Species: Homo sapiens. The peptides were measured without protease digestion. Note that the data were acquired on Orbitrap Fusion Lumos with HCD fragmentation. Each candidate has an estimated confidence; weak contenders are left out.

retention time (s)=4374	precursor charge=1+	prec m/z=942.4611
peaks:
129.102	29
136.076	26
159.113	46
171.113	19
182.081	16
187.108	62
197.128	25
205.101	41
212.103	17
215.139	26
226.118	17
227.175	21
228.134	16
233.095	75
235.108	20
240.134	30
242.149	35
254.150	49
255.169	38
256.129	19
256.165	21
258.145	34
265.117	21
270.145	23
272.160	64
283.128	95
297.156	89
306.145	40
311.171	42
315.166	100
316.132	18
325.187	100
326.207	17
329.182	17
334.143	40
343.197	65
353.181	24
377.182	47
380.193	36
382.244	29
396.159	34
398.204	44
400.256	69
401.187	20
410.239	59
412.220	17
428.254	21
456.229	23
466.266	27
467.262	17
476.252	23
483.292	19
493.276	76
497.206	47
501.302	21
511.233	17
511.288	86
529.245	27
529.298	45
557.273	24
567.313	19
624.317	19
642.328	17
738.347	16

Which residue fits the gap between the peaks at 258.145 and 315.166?
Measured gap 57.021 versus residue mass 57.021: a match to glycine (G).

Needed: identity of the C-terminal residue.
That is tyrosine (Y).

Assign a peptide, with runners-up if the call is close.
SVAGLTMTY - 0.99

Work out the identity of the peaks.
b4 315.17, y2 283.13, b4-H2O 297.16, b6-H2O 511.29, a5 400.26, AGLT internal 343.20, GLT internal 272.16, b2 187.11, b5-H2O 410.24, GLT-H2O internal 254.15, y4-H2O 497.21, a2 159.11, b6 529.30, TMT internal 334.14, AGL internal 242.15, y3-H2O 396.16, b3 258.15, imm(Y) 136.08, a6 501.30, y2-H2O 265.12, b5 428.25, TMT-H2O internal 316.13, b7-H2O 642.33, y1 182.08, VAG internal 228.13, y7-H2O 738.35

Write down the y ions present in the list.
y1 and y2.

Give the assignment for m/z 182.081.
The peak at m/z 182.081 belongs to y1, i.e. the last residue (Y), charge 1+.

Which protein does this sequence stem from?
Solute carrier organic anion transporter family member 1B1 (SLCO1B1, Q9Y6L6), residues 434 to 442.

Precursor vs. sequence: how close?
Error in ppm: +1.1 (calculated m/z 942.4601).